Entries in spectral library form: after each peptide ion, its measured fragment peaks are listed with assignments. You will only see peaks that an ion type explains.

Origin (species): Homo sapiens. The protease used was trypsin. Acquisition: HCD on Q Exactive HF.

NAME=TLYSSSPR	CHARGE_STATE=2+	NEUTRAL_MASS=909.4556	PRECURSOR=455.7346
"136.076","20" Imm-Y / "158.093","1" y1-NH3 / "175.119","3" y1 / "187.144","100" a2 / "215.139","19" b2
"223.108","3" int YS-CO / "251.103","2" int YS / "255.145","12" y2-NH3 / "272.172","4" y2 / "342.178","2" y3-NH3
"359.203","2" y3 / "446.236","11" y4 / "515.260","1" y5-H2O / "533.268","36" y5 / "678.321","6" y6-H2O
"696.331","90" y6 / "809.413","2" y7
$$$$
Estimated probability: 99%

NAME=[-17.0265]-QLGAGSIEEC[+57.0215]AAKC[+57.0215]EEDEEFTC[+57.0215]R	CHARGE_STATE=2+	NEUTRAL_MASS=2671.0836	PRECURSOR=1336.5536
"175.119","24" y1 / "243.134","6" int IE / "254.149","6" a3 / "259.092","6" int EE / "282.144","11" b3
"303.112","8" int C[+57.0215]AA / "318.123","9" y2-NH3 / "325.187","25" a4 / "335.149","14" y2 / "353.182","53" b4
"372.176","6" int IEE / "382.208","8" a5 / "387.188","6" int GSIE / "410.203","69" b5 / "436.197","23" y3
"469.240","10" a6 / "479.224","100" b6-H2O / "497.235","44" b6 / "583.264","39" y4 / "592.309","61" b7-H2O
"610.320","11" b7 / "712.308","31" y5 / "721.352","11" b8-H2O / "739.360","20" b8 / "823.341","8" y6-H2O
"841.350","75" y6 / "850.401","7" b9-H2O / "868.404","10" b9 / "902.849","12" y14(2+) / "956.376","29" y7
"958.371","6" y15-H2O(2+) / "967.370","11" y15(2+) / "1031.893","11" y16(2+) / "1085.421","27" y8 / "1088.431","7" y17(2+)
"1160.466","7" y19(2+) / "1214.461","31" y9 / "1224.490","6" y21(2+) / "1327.545","16" prec-H2O(2+) / "1357.469","13" y10-NH3
"1374.493","81" y10 / "1458.623","6" b14 / "1502.593","50" y11 / "1573.627","44" y12 / "1644.662","30" y13
"1804.698","21" y14 / "1831.754","10" b17 / "1933.749","14" y15 / "2062.780","16" y16
$$$$
Estimated probability: 99%

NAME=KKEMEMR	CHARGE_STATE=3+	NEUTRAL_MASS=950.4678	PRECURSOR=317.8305
"129.102","24" b2(2+) / "158.092","23" y1-NH3 / "175.119","91" y1 / "218.105","8" y3(2+) / "240.171","6" b2-NH3
"261.089","8" int EM / "289.134","7" y2-NH3 / "306.159","92" y2 / "312.154","13" prec-NH3(3+) / "369.214","12" b3-NH3
"403.187","7" y6-H2O(2+) / "403.679","8" y6-NH3(2+) / "412.196","6" y6(2+) / "417.190","47" y3-H2O / "435.202","100" y3
"548.233","5" y4-H2O / "566.244","10" y4 / "677.271","9" y5-H2O / "695.286","16" y5
$$$$
Estimated probability: 99%

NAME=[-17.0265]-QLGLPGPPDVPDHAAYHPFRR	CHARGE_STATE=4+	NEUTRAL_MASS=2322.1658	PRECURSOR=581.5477
"120.081","19" Imm-F / "127.087","34" int PG-CO / "155.081","56" int PG / "175.119","31" y1 / "185.093","5" int PD-CO
"197.128","6" a2 / "213.087","28" int PD / "225.123","22" b2 / "252.135","7" int PGP / "254.149","6" a3
"288.174","13" y4(2+) / "310.139","20" int PPD / "312.155","11" int PDV / "367.161","7" int GPPD / "367.234","25" a4
"385.537","5" y9(3+) / "395.228","6" b4 / "409.207","7" int PPDV / "456.230","14" y11(3+) / "464.214","15" int PGPPD
"473.753","7" y7(2+) / "489.252","9" y12(3+) / "509.273","14" y8(2+) / "558.315","7" y4-NH3 / "559.945","25" y14(3+)
"569.285","5" y9-NH3(2+) / "575.345","11" y4 / "577.801","82" y9(2+) / "592.296","66" y15(3+) / "621.286","11" int PPDVPD
"635.315","8" y10(2+) / "675.330","9" y11-NH3(2+) / "683.840","75" y11(2+) / "724.866","7" b15(2+) / "733.375","61" y12(2+)
"790.888","26" y13(2+) / "830.907","11" y14-NH3(2+) / "839.415","100" y14(2+) / "887.941","10" y15(2+) / "916.452","23" y16(2+)
$$$$
Estimated probability: 99%